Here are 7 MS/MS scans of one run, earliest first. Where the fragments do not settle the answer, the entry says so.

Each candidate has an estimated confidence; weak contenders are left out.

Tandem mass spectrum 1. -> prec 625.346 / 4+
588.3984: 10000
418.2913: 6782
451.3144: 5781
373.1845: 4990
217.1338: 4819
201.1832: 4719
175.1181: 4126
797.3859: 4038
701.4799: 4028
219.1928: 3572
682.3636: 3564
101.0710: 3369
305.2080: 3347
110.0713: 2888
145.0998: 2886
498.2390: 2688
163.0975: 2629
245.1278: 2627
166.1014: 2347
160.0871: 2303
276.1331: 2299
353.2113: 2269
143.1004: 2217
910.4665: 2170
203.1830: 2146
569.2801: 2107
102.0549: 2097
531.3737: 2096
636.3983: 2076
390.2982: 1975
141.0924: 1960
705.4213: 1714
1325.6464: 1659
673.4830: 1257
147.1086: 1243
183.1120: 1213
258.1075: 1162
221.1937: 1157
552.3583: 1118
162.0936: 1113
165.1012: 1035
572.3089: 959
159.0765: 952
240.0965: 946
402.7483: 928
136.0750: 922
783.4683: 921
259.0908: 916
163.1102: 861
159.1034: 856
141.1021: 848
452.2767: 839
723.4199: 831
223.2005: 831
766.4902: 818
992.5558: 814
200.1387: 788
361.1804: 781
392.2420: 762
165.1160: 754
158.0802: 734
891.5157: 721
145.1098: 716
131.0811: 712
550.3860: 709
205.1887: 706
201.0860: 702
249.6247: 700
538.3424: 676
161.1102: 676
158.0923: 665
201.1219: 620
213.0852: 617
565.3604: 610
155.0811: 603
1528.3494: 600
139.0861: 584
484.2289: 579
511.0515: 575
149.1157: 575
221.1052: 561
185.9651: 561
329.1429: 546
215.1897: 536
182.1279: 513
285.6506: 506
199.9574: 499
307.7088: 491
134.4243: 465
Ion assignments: 588.3984 [b3+], 418.2913 [b1+], 373.1845 [internal PFQ], 175.1181 [y1+], 797.3859 [y7+], 701.4799 [b4+], 682.3636 [y6+], 101.0710 [imm. Q], 110.0713 [imm. H], 498.2390 [y4+], 276.1331 [y5-H2O++], 910.4665 [y8+], 569.2801 [y5+], 102.0549 [imm. E], 531.3737 [b2+], 390.2982 [a1+], 1325.6464 [y12+], 673.4830 [a4+], 361.1804 [y3+], 249.6247 [y4++], 158.0923 [y1-NH3+], 329.1429 [internal AEQ]
Suggested sequence: [iTRAQ8plex]-ILGIPFQVSAEQIDLAHADR isolated at M+1 (fairly high)
Formula: C105[13C]7H181N30[15N]O33
Calculated monoisotopic mass: 2496.3643 Da
Intensity explained: 43%
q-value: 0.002
Order taken from the database: P5-V8, S9-Q12, A18-D19

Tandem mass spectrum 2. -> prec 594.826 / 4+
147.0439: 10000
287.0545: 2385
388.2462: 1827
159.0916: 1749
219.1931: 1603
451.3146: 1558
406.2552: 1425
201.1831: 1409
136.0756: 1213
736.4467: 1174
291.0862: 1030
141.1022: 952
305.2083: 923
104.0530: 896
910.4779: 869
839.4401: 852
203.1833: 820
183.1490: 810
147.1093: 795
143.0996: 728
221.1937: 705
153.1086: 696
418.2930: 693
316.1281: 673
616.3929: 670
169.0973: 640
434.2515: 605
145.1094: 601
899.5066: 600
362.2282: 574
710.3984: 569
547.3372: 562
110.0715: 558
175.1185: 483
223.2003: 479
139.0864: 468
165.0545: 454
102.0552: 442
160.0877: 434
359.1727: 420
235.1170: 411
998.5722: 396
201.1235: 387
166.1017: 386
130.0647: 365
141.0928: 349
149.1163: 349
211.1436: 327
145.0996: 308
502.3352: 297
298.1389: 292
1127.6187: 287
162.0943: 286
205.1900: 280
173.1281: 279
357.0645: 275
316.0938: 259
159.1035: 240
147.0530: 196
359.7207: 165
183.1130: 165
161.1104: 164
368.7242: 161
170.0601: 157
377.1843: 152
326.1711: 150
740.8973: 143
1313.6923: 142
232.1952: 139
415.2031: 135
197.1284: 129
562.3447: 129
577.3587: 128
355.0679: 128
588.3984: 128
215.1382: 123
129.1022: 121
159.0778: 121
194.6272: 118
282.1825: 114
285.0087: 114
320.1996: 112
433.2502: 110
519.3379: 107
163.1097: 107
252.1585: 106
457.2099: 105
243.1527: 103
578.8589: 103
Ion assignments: 159.0916 [imm. W], 406.2552 [b1+], 136.0756 [imm. Y], 736.4467 [y6+], 104.0530 [imm. M], 616.3929 [b3+], 899.5066 [y7+], 110.0715 [imm. H], 175.1185 [y1+], 102.0552 [imm. E], 998.5722 [y8+], 502.3352 [y4+], 1127.6187 [y9+], 359.7207 [y6-H2O++], 368.7242 [y6++], 1313.6923 [y10+], 588.3984 [a3+], 320.1996 [y5++]
Suggested sequence: [iTRAQ8plex]-TPIMDSLWEVYPHTLIR isolated at M+1 (high)
Formula: C103[13C]7H171N26[15N]O29S
Calculated monoisotopic mass: 2374.2662 Da
Intensity explained: 20%
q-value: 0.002
Order taken from the database: P2-I3, M4-L7, T14-I16

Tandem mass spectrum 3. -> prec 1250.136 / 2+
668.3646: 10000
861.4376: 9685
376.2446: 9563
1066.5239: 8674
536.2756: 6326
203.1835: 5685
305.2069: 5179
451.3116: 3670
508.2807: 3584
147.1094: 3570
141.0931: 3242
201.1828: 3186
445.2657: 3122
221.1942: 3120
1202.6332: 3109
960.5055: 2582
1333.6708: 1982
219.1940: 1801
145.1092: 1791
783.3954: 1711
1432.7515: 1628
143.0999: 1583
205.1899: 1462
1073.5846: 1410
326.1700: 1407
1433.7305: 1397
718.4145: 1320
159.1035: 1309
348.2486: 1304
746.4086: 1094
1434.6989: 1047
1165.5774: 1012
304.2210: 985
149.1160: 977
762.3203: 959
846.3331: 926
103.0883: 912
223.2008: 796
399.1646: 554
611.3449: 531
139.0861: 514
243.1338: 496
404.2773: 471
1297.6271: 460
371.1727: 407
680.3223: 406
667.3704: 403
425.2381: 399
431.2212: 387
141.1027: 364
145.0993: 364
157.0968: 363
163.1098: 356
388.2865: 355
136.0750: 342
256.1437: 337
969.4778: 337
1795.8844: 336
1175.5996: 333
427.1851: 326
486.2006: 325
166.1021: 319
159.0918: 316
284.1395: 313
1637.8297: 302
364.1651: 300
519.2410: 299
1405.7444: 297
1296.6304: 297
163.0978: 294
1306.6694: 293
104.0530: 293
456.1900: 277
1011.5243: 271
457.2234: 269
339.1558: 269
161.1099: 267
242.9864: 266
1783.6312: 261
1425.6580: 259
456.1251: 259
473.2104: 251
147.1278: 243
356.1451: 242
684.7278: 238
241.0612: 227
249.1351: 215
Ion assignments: 668.3646 [y3+], 861.4376 [b5+], 376.2446 [b1+], 1066.5239 [y6+], 536.2756 [b2+], 451.3116 [y1+], 508.2807 [a2+], 1202.6332 [b8+], 960.5055 [b6+], 1333.6708 [b9+], 783.3954 [y4+], 1432.7515 [b10+], 1073.5846 [b7+], 326.1700 [internal PLD], 718.4145 [a4+], 348.2486 [a1+], 746.4086 [b4+], 1165.5774 [y7+], 399.1646 [internal PWD], 611.3449 [y2+], 243.1338 [internal LE], 1297.6271 [y8+ iso1], 371.1727 [internal C[Carbamidomethyl]PL], 425.2381 [internal PLDV], 256.1437 [internal PW-CO], 969.4778 [y5+], 486.2006 [internal C[Carbamidomethyl]PLD], 159.0918 [imm. W], 284.1395 [internal PW], 1637.8297 [y11+], 1296.6304 [y8+], 104.0530 [imm. M], 457.2234 [internal DVLE], 1425.6580 [y9+]
Suggested sequence: [iTRAQ8plex]-AC[Carbamidomethyl]PLDVLEMVPWDGC[Carbamidomethyl]K[iTRAQ8plex] isolated at M+1 (high)
Formula: C96[13C]14H176N26[15N]2O31S3
Calculated monoisotopic mass: 2497.2629 Da
Intensity explained: 59%
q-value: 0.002
Order taken from the database: P3-L4

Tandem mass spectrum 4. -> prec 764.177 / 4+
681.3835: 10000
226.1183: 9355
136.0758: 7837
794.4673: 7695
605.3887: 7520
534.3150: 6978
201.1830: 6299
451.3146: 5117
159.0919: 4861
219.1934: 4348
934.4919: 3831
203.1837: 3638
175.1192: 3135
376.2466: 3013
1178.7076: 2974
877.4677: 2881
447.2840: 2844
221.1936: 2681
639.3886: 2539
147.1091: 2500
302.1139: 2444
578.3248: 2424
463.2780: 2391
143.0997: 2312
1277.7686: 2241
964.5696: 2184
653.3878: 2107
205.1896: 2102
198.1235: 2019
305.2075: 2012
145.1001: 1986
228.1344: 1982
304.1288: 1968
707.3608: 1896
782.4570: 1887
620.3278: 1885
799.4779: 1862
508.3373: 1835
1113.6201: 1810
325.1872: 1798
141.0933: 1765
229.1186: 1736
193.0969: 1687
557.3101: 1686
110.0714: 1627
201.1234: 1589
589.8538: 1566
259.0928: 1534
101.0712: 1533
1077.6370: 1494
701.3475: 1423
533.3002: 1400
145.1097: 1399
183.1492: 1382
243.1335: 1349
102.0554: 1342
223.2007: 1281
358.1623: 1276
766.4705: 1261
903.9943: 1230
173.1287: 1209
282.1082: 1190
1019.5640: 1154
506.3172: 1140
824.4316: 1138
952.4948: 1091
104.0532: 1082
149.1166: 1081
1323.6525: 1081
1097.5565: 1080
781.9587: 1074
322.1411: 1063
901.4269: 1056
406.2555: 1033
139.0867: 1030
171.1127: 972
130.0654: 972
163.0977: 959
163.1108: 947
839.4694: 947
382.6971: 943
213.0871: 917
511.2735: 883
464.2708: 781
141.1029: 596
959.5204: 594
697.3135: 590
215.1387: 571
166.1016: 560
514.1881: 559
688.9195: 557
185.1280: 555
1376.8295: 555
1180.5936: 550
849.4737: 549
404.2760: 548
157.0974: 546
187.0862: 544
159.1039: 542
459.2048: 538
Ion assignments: 681.3835 [b4+], 794.4673 [b5+], 534.3150 [b3+], 159.0919 [imm. W], 175.1192 [y1+], 1178.7076 [y7+], 639.3886 [y8++], 463.2780 [b2+], 1277.7686 [y8+], 964.5696 [y5+], 653.3878 [a4+], 782.4570 [y10++ iso1], 325.1872 [internal PQV], 589.8538 [y7++], 101.0712 [imm. Q], 1077.6370 [y6+], 102.0554 [imm. E], 766.4705 [a5+], 903.9943 [y12++], 1019.5640 [b7+], 506.3172 [a3+], 781.9587 [y10++], 406.2555 [b1+], 839.4694 [y11++], 959.5204 [y13-NH3++], 697.3135 [internal PQVQED], 688.9195 [y9++], 1376.8295 [y9+]
Suggested sequence: [iTRAQ8plex]-TGAFLPQVQEDWVVTIEQ[Deamidated]VK[iTRAQ8plex]R isolated at M+1 (fairly high)
Formula: C125[13C]14H222N34[15N]2O40
Calculated monoisotopic mass: 3051.6854 Da
Intensity explained: 33%
Order taken from the database: P6-Q7, V8-Q9, E17-K20

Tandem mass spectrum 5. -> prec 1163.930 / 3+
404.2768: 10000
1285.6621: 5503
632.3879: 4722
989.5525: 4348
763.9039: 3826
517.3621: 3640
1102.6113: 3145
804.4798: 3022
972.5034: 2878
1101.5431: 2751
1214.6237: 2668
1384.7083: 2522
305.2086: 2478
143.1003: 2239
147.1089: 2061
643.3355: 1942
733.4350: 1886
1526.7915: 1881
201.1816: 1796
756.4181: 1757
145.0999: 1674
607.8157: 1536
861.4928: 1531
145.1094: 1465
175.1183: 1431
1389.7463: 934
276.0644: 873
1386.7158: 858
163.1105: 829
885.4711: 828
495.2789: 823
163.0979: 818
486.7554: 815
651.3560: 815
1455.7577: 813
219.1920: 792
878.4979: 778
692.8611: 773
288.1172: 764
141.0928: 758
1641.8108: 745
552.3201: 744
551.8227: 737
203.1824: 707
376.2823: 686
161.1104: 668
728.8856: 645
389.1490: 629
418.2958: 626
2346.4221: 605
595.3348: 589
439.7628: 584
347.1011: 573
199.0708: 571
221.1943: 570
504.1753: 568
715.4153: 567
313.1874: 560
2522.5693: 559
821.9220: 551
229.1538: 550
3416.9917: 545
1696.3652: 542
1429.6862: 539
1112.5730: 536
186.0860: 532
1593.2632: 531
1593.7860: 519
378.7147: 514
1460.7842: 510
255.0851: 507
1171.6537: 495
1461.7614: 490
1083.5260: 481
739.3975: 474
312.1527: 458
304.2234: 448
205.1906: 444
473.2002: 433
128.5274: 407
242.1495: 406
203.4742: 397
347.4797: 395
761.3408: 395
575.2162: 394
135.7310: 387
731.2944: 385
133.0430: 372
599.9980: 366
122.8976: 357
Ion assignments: 1285.6621 [b22++], 989.5525 [y10+], 175.1183 [y1+], 495.2789 [y10++], 552.3201 [y11++ iso1], 551.8227 [y11++]
Suggested sequence: [iTRAQ8plex]-AGIPVSVDGYRVDMVC[Carbamidomethyl]SSGMIAVSNAATSIR isolated at M+2 (very low)

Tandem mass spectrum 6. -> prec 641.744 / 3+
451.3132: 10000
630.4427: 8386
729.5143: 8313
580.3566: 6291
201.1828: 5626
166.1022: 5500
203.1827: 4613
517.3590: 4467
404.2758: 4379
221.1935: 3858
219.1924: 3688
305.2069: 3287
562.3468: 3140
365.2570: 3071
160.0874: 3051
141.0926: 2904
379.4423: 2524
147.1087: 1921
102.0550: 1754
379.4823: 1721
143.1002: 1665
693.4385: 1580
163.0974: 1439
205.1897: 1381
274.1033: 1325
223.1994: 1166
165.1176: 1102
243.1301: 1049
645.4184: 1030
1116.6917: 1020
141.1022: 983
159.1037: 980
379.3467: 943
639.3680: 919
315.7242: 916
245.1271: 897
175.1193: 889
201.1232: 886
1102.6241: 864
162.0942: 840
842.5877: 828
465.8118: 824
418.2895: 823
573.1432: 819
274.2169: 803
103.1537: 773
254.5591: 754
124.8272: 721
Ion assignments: 451.3132 [y1+], 630.4427 [b3+], 729.5143 [b4+], 580.3566 [y2+], 517.3590 [b2+], 404.2758 [b1+], 305.2069 [whole tag], 562.3468 [y2-H2O+], 102.0550 [imm. E], 693.4385 [y3+], 243.1301 [internal IE], 201.1232 [internal IS], 842.5877 [b5+]
Suggested sequence: [iTRAQ8plex]-VILVISEGLIEK[iTRAQ8plex] isolated at M+2 (high)
Formula: C75[13C]14H157N19[15N]2O24
Calculated monoisotopic mass: 1920.2121 Da
Intensity explained: 47%
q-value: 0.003
Order taken from the database: S6-L9

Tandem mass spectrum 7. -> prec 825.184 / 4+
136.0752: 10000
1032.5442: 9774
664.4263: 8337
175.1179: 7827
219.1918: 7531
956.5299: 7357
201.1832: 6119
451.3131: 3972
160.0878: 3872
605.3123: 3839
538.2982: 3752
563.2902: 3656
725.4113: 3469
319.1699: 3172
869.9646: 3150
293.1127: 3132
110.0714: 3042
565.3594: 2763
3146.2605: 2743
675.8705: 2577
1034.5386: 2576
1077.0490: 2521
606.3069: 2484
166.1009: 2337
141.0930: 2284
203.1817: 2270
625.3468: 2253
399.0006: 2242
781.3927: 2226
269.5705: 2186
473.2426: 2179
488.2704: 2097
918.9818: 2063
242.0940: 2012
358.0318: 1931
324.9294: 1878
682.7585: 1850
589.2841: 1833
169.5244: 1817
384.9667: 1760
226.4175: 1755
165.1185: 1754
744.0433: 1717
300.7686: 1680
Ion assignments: 1032.5442 [y10+], 175.1179 [y1+], 160.0878 [y3++], 605.3123 [b3+], 563.2902 [y5+], 725.4113 [b8++], 319.1699 [y3+], 675.8705 [b7++], 625.3468 [b6++], 488.2704 [y9++], 918.9818 [b11++]
Suggested sequence: [iTRAQ8plex]-QGDPK[iTRAQ8plex]DTVC[Carbamidomethyl]QVADEIGADLILMGSR isolated at M+1 (fairly high)
Formula: C125[13C]14H234N38[15N]2O47S2
Calculated monoisotopic mass: 3295.7002 Da
Intensity explained: 30%
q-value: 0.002
Order taken from the database: Q1-D3, P4-D6, C9-V11, A12-I15, A17-I20, L21-M22, G23-S24

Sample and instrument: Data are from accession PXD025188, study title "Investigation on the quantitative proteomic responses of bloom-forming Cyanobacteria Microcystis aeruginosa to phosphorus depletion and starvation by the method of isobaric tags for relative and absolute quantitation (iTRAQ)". Species sampled: Microcystis aeruginosa. Sample details: strain: FACHB-905; material: cells; medium: BG-11 with varied phosphorus; time: 7 days; mixed conditions: phosphorus 5.4 mg/L (2 replicates), 0.054 mg/L (3 replicates), 0 mg/L (3 replicates); fraction: SCX fraction 9. Cleavage enzyme: trypsin. MS instrument: Q Exactive HF | fragmentation: HCD.